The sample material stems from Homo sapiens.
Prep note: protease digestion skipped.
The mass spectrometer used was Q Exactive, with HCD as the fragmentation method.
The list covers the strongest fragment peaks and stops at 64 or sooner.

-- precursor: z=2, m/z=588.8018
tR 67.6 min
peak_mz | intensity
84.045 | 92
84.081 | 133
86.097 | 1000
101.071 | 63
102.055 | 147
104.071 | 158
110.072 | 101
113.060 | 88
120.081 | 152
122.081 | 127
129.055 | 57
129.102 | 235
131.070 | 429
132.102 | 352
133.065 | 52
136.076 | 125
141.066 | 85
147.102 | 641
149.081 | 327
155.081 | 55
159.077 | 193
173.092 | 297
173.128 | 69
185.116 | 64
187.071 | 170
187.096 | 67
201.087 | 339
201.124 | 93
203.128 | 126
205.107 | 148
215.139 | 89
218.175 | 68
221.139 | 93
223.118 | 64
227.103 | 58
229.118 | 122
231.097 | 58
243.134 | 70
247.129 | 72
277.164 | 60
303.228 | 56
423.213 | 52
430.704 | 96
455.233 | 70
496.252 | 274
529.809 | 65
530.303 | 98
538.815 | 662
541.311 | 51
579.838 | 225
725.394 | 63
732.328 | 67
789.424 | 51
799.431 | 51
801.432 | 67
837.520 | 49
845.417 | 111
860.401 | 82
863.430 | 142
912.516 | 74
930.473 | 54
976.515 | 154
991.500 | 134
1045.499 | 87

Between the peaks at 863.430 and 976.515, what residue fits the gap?
Gap of 113.085 observed, consistent with residue mass 113.084 for leucine or isoleucine (L/I).

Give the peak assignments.
132.102 is y1+ | 247.129 is y2+ | 863.430 is y7+ | 976.515 is y8+ | 201.087 is b2+ | 541.311 is b5+ | 801.432 is b7+ | 930.473 is b8+ | 1045.499 is b9+ | 229.118 is y2-H2O+ | 799.431 is y7-CH4SO+ | 845.417 is y7-H2O+ | 423.213 is y7-H2O++ | 912.516 is y8-CH4SO+ | 173.092 is a2+ | 84.045 is E-H2O immonium | 86.097 is L/I immonium | 102.055 is E immonium

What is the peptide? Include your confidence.
AEIARLM[+15.9949]EDL (prob. 0.99)

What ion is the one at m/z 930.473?
m/z 930.473 represents b8+, namely the first 8 residues (AEIARLME), charge 1+.